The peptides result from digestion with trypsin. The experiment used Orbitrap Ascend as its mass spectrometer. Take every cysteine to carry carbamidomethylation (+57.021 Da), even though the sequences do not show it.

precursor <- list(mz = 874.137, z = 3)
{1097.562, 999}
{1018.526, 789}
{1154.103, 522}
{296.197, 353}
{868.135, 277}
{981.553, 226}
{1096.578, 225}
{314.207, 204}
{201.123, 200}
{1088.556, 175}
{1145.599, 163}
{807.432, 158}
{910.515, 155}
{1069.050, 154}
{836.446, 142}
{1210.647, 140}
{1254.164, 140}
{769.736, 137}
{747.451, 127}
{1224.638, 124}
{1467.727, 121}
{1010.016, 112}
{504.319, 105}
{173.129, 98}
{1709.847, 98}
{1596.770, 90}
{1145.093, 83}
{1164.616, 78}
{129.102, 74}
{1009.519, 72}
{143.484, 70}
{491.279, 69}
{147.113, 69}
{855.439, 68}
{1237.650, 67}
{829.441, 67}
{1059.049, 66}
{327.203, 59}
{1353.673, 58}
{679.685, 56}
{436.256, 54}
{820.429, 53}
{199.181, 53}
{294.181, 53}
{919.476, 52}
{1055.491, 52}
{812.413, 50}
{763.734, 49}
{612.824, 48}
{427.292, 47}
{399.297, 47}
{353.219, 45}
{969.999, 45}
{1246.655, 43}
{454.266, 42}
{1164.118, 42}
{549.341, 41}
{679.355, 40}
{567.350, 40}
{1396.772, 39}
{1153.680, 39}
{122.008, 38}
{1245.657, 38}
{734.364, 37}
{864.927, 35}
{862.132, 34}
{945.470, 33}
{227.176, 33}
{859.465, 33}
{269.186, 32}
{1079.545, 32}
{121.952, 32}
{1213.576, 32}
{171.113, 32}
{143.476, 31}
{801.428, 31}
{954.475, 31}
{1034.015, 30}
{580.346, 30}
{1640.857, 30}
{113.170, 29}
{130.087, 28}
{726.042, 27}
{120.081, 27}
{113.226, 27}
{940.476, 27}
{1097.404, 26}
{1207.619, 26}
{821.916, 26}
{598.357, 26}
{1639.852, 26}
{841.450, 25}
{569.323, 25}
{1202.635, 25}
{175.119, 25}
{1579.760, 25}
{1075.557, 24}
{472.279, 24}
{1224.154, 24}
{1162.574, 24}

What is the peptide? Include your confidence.
ISILGTPTKLENEQDAYSRPLFK
Certainty: 0.99

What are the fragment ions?
y1 147.113; y2 294.181; y4 504.319; y6 747.451; y7 910.515; y8 981.553; y8++ 491.279; y9 1096.578; y10 1224.638; y10++ 612.824; y11 1353.673; y12 1467.727; y12++ 734.364; y13 1596.770; y14 1709.847; y15++ 919.476; y16++ 969.999; y17++ 1018.526; y18++ 1069.050; y19++ 1097.562; y20++ 1154.103; y20+++ 769.736; y21++ 1210.647; y21+++ 807.432; y22++ 1254.164; y22+++ 836.446; b2 201.123; b3 314.207; b4 427.292; b11 1153.680; b13 1396.772; b15 1639.852; b15++ 820.429; b19++ 1059.049; b21++ 1164.118; b22++ 1237.650; y1-H2O 129.102; y1-NH3 130.087; y9-NH3 1079.545; y10-NH3 1207.619; y17-H2O++ 1009.519; y17-NH3++ 1010.016; y19-H2O++ 1088.556; y20-H2O++ 1145.093; y20-NH3++ 1145.599; y22-NH3++ 1245.657; b3-H2O 296.197; b6-H2O 567.350; a2 173.129; a4 399.297; parent-H2O+++ 868.135; int LG 171.113; int IL-CO 199.181; int IL 227.176; int PTK 327.203; int TKLE 472.279; immonium F 120.081; b21++ 13C 1164.616; b15 13C 1640.857